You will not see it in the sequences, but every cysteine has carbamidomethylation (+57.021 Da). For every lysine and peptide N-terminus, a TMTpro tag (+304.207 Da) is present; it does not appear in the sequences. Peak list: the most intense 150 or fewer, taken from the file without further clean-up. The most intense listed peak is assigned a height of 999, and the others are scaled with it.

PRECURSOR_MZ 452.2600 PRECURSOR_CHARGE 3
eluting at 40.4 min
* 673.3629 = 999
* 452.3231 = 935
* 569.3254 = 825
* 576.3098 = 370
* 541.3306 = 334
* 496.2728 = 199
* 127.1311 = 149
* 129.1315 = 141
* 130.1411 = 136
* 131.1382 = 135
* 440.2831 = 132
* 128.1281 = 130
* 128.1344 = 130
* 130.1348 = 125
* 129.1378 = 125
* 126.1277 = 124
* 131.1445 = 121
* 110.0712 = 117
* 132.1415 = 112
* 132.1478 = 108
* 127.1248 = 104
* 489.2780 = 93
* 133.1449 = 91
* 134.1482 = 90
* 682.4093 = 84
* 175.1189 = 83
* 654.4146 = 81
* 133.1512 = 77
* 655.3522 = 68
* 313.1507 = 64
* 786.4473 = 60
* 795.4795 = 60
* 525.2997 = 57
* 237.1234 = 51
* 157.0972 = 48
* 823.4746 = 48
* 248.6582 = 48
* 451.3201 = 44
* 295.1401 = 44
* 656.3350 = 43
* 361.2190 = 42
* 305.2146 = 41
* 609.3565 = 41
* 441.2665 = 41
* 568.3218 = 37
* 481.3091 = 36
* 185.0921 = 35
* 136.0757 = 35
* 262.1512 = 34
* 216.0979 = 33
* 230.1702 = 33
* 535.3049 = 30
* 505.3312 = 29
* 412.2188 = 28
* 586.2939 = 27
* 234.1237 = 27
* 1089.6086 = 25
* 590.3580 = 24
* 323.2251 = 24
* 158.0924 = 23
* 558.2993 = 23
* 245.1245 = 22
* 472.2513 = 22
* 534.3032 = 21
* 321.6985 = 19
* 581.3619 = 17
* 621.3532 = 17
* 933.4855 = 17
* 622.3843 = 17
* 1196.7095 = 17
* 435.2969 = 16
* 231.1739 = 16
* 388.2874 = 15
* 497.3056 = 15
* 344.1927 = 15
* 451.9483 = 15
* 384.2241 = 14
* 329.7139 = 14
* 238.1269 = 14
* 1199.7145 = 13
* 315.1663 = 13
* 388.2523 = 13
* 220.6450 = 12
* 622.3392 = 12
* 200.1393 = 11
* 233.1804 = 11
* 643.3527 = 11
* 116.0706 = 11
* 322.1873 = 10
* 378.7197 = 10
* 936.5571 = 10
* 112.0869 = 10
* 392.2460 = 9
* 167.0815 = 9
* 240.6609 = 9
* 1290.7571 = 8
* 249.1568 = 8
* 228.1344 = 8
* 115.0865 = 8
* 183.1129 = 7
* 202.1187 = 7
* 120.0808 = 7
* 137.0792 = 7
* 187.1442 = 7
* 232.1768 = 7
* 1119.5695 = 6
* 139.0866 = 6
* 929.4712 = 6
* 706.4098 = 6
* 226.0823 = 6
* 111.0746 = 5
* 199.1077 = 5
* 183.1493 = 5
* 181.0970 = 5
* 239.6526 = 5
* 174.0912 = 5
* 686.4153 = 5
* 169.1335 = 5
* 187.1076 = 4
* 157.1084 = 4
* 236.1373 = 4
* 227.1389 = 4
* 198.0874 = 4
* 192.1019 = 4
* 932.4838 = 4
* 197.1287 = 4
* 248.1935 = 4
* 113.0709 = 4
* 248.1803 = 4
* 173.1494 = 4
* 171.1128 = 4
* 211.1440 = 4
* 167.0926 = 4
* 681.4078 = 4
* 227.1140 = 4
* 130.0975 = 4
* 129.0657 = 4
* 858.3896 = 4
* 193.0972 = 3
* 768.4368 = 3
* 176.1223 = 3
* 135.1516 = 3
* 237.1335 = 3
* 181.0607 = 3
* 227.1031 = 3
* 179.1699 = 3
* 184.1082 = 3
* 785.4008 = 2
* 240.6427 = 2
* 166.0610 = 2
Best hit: TYLPSQVSR
Match confidence: 99%
Other candidates: -
PTMs: only the fixed ones; Elemental formula: C54[13C]7H100N14[15N]2O18; Calculated monoisotopic mass: 1353.7577 Da; Intensity explained: 68%; Protein: Coatomer subunit beta' (Copb2, O35142); Protein positions: 760-768; Protein's organism: Rattus norvegicus; Residues whose order the peaks leave open: T1-Y2
Identified fragments:
mz,ion
673.3629,y6
569.3254,b2
576.3098,y5
541.3306,a2
127.1311,tag reporter
129.1315,tag reporter
130.1411,tag reporter
131.1382,tag reporter
128.1281,tag reporter
128.1344,tag reporter
130.1348,tag reporter
129.1378,tag reporter
126.1277,tag reporter
131.1445,tag reporter
132.1415,tag reporter
132.1478,tag reporter
127.1248,tag reporter
489.2780,y4
133.1449,tag reporter
134.1482,tag reporter
682.4093,b3
175.1189,y1
654.4146,a3
133.1512,tag reporter
655.3522,y6-H2O
313.1507,int PSQ
786.4473,y7
157.0972,int PS-CO
295.1401,int PSQ-H2O
656.3350,y6-NH3
361.2190,y3
305.2146,whole tag
185.0921,int PS
136.0757,imm. Y
262.1512,y2
216.0979,int SQ
412.2188,int PSQV
158.0924,y1-NH3
558.2993,y5-H2O
245.1245,y2-NH3
472.2513,y4-NH3
344.1927,y3-NH3
315.1663,int SQV
200.1393,int QV-CO
112.0869,imm. R-NH3
167.0815,int PS-H2O
228.1344,int QV
137.0792,imm. Y 13C
183.1493,int LP-CO
187.1076,int VS
157.1084,y1-H2O
236.1373,y4-H2O 2+
198.0874,int SQ-H2O
932.4838,y8-NH3
211.1440,int LP
768.4368,y7-H2O
176.1223,y1 13C
135.1516,tag reporter

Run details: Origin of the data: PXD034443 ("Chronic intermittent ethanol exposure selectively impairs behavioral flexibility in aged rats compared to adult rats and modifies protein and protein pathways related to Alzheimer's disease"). Organism: Rattus norvegicus. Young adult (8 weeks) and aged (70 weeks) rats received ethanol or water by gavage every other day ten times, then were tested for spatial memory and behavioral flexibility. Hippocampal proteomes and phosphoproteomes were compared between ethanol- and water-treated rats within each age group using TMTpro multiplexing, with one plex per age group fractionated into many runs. Recorded for this sample: material: hippocampus; time: young adult (8 weeks old at start); tmt mix: ethanol gavage and water gavage rats; fraction: 8. Proteins were subjected to digestion with trypsin. Mass spectrometer: Q Exactive HF.